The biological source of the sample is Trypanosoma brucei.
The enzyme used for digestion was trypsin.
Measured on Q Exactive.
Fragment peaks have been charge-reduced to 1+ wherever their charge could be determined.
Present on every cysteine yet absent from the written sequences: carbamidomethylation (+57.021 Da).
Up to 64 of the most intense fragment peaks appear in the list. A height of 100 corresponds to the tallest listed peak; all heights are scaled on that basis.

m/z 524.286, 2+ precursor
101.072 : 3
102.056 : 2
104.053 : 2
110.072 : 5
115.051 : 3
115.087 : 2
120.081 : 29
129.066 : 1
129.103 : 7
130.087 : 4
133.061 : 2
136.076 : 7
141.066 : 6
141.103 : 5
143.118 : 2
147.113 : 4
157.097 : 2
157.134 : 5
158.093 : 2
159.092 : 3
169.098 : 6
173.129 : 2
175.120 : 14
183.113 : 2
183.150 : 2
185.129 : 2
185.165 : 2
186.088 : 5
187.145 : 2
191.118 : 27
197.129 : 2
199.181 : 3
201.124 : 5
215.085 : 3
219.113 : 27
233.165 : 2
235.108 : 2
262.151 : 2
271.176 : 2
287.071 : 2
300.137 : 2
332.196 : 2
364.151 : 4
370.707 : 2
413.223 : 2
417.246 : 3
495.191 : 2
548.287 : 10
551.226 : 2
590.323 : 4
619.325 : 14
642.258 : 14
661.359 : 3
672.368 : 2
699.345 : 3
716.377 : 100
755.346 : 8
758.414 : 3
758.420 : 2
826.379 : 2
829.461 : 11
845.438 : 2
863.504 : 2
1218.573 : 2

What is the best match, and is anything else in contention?
AFLPAMLER
Probability correct: 99%

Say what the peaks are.
y1 175.120, y3 417.246, y4 548.287, y5 619.325, y6 716.377, y7 829.461, b2 219.113, b3 332.196, y1-NH3 158.093, y6-NH3 699.345, a2 191.118, internal-PA-CO 141.103, internal-PA 169.098, internal-PAM 300.137, internal-LPAM 413.223, Imm-E 102.056, Imm-M 104.053, Imm-F 120.081

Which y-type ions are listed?
y1, y3, y4, y5, y6 and y7.

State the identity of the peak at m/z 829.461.
m/z 829.461 is identified as y7, representing the last 7 residues (LPAMLER), charge 1+.